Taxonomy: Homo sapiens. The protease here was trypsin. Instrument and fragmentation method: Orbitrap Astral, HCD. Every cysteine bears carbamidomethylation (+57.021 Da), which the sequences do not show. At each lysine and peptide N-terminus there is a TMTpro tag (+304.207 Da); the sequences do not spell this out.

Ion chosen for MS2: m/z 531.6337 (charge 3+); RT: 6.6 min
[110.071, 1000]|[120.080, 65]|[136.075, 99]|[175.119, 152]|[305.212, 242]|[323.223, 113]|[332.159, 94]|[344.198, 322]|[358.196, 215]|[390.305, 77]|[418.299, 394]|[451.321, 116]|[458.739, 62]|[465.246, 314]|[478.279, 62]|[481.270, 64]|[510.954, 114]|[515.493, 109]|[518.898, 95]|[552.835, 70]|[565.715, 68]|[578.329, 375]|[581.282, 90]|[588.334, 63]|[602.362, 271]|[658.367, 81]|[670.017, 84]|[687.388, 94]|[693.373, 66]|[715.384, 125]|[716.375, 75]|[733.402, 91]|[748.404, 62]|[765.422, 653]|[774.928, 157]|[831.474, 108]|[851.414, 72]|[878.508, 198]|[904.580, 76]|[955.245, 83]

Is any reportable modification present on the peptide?
No.

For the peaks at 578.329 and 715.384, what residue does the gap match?
With a residue mass of 137.059, histidine (H) matches the gap of 137.055.

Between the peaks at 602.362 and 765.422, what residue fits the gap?
Delta = 163.060; match: tyrosine (Y) (residue mass 163.063).

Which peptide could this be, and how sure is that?
#1 CLHIYSVLGAR | 99%

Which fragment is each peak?
110.071 = imm(H) | 136.075 = imm(Y) | 175.119 = y1+ | 305.212 = cleaved tag | 358.196 = b3++ | 465.246 = b1+ | 578.329 = b2+ | 602.362 = y6+ | 687.388 = a3+ | 715.384 = b3+ | 748.404 = y7-NH3+ | 765.422 = y7+ | 878.508 = y8+

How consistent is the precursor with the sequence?
Calculated m/z 531.6349 implies an error of -2.3 ppm.